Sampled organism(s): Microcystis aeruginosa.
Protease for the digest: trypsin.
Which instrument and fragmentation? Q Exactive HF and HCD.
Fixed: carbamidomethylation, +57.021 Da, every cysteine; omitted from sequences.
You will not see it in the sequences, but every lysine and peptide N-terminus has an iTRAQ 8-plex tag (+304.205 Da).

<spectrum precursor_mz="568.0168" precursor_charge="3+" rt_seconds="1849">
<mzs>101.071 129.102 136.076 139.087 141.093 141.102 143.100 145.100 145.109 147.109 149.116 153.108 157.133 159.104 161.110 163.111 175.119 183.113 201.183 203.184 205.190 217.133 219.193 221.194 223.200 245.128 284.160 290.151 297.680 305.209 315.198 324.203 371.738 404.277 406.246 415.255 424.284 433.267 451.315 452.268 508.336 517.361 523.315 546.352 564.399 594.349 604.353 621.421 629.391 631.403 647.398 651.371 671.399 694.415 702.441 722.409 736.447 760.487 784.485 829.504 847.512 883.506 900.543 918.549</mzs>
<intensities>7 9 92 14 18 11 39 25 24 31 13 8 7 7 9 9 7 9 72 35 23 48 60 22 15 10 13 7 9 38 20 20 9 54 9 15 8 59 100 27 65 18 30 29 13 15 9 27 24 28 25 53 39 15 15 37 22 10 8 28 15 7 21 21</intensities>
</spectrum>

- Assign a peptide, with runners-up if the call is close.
  #1 QLTLSAIYGK | 99%

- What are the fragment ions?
  * 451.315 = y1
* 508.336 = y2
* 671.399 = y3
* 784.485 = y4
* 433.267 = b1
* 546.352 = b2
* 647.398 = b3
* 760.487 = b4
* 847.512 = b5
* 918.549 = b6
* 629.391 = b3-H2O
* 829.504 = b5-H2O
* 900.543 = b6-H2O
* 415.255 = internal LTLS
* 101.071 = Q immonium
* 136.076 = Y immonium
* 305.209 = whole tag

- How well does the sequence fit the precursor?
  A theoretical m/z of 568.0168 puts the error at 0.0 ppm.